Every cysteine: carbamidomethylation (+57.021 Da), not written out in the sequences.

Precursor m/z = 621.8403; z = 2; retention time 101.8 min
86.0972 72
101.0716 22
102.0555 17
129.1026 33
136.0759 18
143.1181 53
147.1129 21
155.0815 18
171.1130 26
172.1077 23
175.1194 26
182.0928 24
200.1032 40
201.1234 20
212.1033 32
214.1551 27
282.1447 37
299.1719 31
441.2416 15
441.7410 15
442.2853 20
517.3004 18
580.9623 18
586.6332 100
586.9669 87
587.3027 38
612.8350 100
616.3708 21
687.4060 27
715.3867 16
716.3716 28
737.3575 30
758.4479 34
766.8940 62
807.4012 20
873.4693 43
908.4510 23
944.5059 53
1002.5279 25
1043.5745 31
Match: QAVADAAVEQIK - 0.99
Molecular formula: C53H91N15O19 | Precursor error: +3.6 ppm | Intensity explained: 53% | Observed mass: 1241.666 Da | Stretches of unproven order: Q1-A2, E9-I11
What each peak is:
ion	m/z
y1	147.1129
y4	517.3004
y5	616.3708
y6	687.4060
y7	758.4479
y8	873.4693
y9	944.5059
y10	1043.5745
b2	200.1032
b3	299.1719
y1-H2O	129.1026
b2-H2O	182.0928
b3-NH3	282.1447
a1	101.0716
a2	172.1077
precursor-H2O^2	612.8350
AV-CO internal	143.1181
AV internal	171.1130
imm. L/I	86.0972
imm. E	102.0555

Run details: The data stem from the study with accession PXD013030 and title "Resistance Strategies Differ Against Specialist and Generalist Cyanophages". The sample: organism: Synechococcus; treatment: cyanophage infection. The digest was prepared with trypsin. How were the spectra acquired? On Q Exactive, using HCD.